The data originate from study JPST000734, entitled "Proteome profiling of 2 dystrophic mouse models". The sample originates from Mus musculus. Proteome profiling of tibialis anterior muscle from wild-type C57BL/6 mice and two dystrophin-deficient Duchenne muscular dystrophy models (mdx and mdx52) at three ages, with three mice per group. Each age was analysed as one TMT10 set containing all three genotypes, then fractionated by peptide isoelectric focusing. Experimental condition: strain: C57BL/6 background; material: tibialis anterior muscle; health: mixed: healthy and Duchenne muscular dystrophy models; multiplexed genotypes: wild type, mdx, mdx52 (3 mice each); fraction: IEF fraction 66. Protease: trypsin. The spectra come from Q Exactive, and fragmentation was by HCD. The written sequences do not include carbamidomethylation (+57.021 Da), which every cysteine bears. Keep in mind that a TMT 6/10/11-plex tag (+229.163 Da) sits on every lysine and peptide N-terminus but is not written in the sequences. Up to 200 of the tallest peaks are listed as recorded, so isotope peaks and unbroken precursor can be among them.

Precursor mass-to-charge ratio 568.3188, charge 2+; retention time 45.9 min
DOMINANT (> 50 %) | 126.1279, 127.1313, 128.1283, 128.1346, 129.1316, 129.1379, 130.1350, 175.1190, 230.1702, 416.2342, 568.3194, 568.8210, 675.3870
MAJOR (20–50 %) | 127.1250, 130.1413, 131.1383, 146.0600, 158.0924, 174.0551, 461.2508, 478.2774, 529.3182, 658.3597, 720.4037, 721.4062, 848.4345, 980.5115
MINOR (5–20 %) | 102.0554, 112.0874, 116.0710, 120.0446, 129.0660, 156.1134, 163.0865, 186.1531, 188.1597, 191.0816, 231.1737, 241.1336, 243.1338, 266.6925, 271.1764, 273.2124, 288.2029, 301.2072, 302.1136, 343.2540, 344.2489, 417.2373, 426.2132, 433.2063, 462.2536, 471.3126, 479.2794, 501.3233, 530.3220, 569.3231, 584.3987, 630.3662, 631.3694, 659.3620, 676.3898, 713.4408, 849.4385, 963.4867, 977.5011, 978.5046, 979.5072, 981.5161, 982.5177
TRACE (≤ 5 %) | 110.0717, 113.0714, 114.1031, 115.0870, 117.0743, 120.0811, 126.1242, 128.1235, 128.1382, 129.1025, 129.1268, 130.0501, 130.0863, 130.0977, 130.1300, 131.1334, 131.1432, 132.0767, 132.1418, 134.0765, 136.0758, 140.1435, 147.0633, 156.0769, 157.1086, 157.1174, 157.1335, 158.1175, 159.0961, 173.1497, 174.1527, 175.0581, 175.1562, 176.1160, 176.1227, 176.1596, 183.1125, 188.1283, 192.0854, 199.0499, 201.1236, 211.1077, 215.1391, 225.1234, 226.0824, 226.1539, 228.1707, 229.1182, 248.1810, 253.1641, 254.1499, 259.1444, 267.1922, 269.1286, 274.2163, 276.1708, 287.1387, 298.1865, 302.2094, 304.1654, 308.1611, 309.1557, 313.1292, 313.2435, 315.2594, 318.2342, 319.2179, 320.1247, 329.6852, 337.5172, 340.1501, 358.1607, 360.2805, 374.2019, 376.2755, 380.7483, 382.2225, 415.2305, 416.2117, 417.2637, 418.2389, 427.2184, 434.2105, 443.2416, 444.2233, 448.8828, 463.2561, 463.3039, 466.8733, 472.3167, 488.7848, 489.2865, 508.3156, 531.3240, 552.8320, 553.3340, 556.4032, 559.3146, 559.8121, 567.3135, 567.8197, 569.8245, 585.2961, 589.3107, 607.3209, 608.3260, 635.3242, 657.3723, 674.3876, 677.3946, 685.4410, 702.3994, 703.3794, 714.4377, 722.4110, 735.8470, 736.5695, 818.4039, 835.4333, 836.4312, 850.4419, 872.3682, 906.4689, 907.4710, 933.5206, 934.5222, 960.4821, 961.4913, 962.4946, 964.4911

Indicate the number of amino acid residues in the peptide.
7 residues long.

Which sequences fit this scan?
ADLEW[+3.9949]LR
Assignment confidence: 0.90
Not ruled out: n/a

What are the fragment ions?
  102.0554 imm E
  112.0874 imm R-NH3
  126.1242 reporter
  126.1279 reporter
  127.1250 reporter
  127.1313 reporter
  128.1235 reporter
  128.1283 reporter
  128.1346 reporter
  128.1382 reporter
  129.1268 reporter
  129.1316 reporter
  129.1379 reporter
  130.1300 reporter
  130.1350 reporter
  130.1413 reporter
  131.1334 reporter
  131.1383 reporter
  131.1432 reporter
  132.1418 reporter M+1
  157.1086 y1-H2O+
  158.0924 y1-NH3+
  159.0961 y1-NH3+ M+1
  175.1190 y1+
  176.1227 y1+ M+1
  201.1236 int. DL-CO
  215.1391 int. LE-CO
  225.1234 int. LE-H2O
  229.1182 int. DL
  230.1702 intact tag
  231.1737 intact tag M+1
  243.1338 int. LE
  271.1764 y2-NH3+
  273.2124 a1+
  274.2163 a1+ M+1
  288.2029 y2+
  301.2072 b1+
  302.1136 int. EW[+3.9949]-H2O
  302.2094 b1+ M+1
  304.1654 y4++
  320.1247 int. EW[+3.9949]
  340.1501 int. DLE-H2O
  358.1607 int. DLE
  416.2342 b2+
  417.2373 b2+ M+1
  418.2389 b2+ M+2
  433.2063 int. LEW[+3.9949]
  434.2105 int. LEW[+3.9949] M+1
  461.2508 y3-NH3+
  462.2536 y3-NH3+ M+1
  463.2561 y3-NH3+ M+2
  478.2774 y3+
  479.2794 y3+ M+1
  501.3233 a3+
  529.3182 b3+
  530.3220 b3+ M+1
  531.3240 b3+ M+2
  559.3146 prec-H2O++
  559.8121 prec-H2O++ M+1
  568.3194 prec++
  568.8210 prec++ M+1
  569.3231 prec++ M+2
  569.8245 prec++ M+3
  589.3107 y4-H2O+
  607.3209 y4+
  608.3260 y4+ M+1
  630.3662 a4+
  631.3694 a4+ M+1
  658.3597 b4+
  659.3620 b4+ M+1
  702.3994 y5-H2O+
  703.3794 y5-NH3+
  720.4037 y5+
  721.4062 y5+ M+1
  722.4110 y5+ M+2
  818.4039 y6-NH3+
  835.4333 y6+
  836.4312 y6+ M+1
  848.4345 b5+
  849.4385 b5+ M+1
  850.4419 b5+ M+2

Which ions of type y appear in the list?
y1, y2, y3, y4, y5 and y6.

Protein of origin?
Nebulin (Neb, A0A571BF58), residues 3867 to 3873.